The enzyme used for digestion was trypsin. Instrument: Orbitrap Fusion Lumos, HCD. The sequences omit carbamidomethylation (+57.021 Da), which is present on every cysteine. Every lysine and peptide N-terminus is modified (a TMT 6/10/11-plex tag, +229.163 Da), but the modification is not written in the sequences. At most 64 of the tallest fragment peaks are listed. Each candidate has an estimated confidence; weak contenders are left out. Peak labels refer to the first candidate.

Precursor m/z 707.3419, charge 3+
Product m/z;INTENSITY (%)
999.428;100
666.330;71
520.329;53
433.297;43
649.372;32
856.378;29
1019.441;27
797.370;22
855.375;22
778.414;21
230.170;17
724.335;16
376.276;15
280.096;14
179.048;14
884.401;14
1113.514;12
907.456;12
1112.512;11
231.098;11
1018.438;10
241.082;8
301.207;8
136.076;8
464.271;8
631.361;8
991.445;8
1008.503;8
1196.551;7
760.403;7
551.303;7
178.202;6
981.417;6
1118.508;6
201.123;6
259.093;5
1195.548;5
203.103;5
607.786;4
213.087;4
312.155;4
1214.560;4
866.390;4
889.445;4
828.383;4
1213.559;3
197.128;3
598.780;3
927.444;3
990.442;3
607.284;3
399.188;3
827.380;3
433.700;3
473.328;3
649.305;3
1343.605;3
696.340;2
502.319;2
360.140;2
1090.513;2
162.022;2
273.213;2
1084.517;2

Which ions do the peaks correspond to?
y1 +K at 376.276, y2 +G at 433.297, y3 +S at 520.329, y4 +E at 649.372, y5 +E at 778.414, y6 +E at 907.456, y7 +T at 1008.503, b1 +A at 301.207, b2 +Y at 464.271, b3 +S at 551.303, b4 +D at 666.330, b5 +M at 797.370, b6 +S at 884.401, b7 +D at 999.428, b8 +L at 1112.512, b9 +T at 1213.559, y3-18 at 502.319, y4-18 at 631.361, y5-18 at 760.403, y6-18 at 889.445, b6-18 at 866.390, b7-18 at 981.417, b9-18 at 1195.548, a1 at 273.213, a8 at 1084.517, int(TE-28) at 203.103, int(TE-18) at 213.087, int(TE) at 231.098, int(EE-18) at 241.082, int(EE) at 259.093, int(TEE) at 360.140, Imm-Y at 136.076, whole tag at 230.170, b8 M+1 at 1113.514, b9-18 M+1 at 1196.551, b9 M+1 at 1214.560

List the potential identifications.
AYSDMSDLTEEESGK 99%

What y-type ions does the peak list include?
y1, y2, y3, y4, y5, y6 and y7.

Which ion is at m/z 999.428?
The identity of the m/z 999.428 peak is b7: the first 7 residues (AYSDMSD), charge 1+.

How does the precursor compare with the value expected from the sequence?
Calculated m/z 707.3417 implies an error of +0.3 ppm.